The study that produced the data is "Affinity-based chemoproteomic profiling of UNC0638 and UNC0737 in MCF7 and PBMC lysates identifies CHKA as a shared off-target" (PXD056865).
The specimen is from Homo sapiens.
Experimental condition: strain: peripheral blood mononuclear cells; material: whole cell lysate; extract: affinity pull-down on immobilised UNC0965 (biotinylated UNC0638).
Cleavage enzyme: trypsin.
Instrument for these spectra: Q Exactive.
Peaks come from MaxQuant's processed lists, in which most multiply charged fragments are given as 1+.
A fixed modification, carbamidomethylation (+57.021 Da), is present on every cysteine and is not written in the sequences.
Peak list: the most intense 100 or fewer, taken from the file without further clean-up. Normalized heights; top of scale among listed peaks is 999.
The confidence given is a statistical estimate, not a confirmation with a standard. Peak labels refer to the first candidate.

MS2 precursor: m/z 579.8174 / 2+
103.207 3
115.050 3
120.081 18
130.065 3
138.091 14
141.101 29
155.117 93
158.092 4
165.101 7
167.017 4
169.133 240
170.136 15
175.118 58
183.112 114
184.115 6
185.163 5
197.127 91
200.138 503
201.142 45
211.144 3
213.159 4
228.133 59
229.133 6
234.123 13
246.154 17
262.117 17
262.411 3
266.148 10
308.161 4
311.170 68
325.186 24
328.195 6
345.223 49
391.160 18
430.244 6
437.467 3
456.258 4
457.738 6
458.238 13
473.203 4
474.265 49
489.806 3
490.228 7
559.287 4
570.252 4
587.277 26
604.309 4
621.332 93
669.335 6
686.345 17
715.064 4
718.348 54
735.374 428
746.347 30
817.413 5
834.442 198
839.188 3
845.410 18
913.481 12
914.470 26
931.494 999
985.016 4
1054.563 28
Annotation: y1 at 175.118, y2 at 246.154, y3 at 345.223, y4 at 474.265, y5 at 621.332, y5++ at 311.170, y6 at 735.374, y7 at 834.442, y8 at 931.494, b2 at 228.133, b3 at 325.186, b8 at 913.481, y1-NH3 at 158.092, y3-NH3 at 328.195, y4-H2O at 456.258, y5-NH3 at 604.309, y6-NH3 at 718.348, y7-NH3 at 817.413, y8-NH3 at 914.470, y8-NH3++ at 457.738, b3-NH3 at 308.161, a2 at 200.138, int PV-CO at 169.133, int PV at 197.127, int LP at 211.144, int NF-CO at 234.123, int NF at 262.117, int NFE at 391.160, int PVNF at 458.238, int VNFE at 490.228, int PVNFE at 587.277, int PVNFEV at 686.345, imm. F at 120.081, int PV-CO iso1 at 170.136, a2 iso1 at 201.142
Ranked matches: {"NLPVNFEVAR": "99%"}
Modifications: none
Molecular formula: C52H83N15O15
Theoretical neutral mass: 1157.6193 Da
Explained intensity: 88%
Bonds covered: 8 of 9
Species: Homo sapiens
Measured neutral mass: 1157.620 Da